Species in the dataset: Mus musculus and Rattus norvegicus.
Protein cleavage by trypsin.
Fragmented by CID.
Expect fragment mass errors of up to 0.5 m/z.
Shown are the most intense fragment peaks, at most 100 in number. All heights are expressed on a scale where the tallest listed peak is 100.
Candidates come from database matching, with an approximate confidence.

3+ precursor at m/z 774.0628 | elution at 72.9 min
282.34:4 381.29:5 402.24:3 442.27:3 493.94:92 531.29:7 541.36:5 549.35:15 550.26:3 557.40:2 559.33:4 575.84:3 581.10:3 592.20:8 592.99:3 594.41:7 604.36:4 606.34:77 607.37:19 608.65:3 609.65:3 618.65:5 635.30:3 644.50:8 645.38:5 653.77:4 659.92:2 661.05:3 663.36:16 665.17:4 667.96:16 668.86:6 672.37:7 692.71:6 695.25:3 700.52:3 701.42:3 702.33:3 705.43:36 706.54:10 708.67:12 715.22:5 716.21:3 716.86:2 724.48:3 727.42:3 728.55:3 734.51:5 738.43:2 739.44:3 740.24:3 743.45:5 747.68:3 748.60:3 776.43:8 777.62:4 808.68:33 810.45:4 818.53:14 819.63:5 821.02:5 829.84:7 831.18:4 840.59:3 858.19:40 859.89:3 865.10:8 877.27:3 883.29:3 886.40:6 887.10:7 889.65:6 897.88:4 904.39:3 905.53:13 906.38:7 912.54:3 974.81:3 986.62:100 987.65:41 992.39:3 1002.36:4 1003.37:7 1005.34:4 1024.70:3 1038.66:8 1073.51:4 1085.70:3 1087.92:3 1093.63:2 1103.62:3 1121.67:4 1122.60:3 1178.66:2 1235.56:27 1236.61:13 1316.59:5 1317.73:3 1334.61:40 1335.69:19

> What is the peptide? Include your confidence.
  FAEMLALESEGGVPALVGPSAFK (99%)

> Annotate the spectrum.
549.35: y(5), 606.34: y(6), 705.43: y(7), 818.53: y(8), 986.62: y(10), 493.94: y(10)++, 1085.70: y(11), 708.67: y(15)++, 865.10: y(18)++, 592.20: b(5), 663.36: b(6), 776.43: b(7), 905.53: b(8), 1178.66: b(11), 1235.56: b(12), 1334.61: b(13), 667.96: b(13)++, 808.68: b(16)++, 858.19: b(17)++, 531.29: y(5)-H2O, 550.26: y(5) iso1, 607.37: y(6) iso1, 706.54: y(7) iso1, 777.62: b(7) iso1, 819.63: y(8) iso1, 906.38: b(8) iso1, 987.65: y(10) iso1, 1236.61: b(12) iso1, 1335.69: b(13) iso1

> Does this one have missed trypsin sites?
Missed sites: 0.

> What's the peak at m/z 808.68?
The identity of the m/z 808.68 peak is b(16)++: the first 16 residues (FAEMLALESEGGVPAL), charge 2+.

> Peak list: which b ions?
b5, b6, b7, b8, b11, b12, b13, b16 and b17.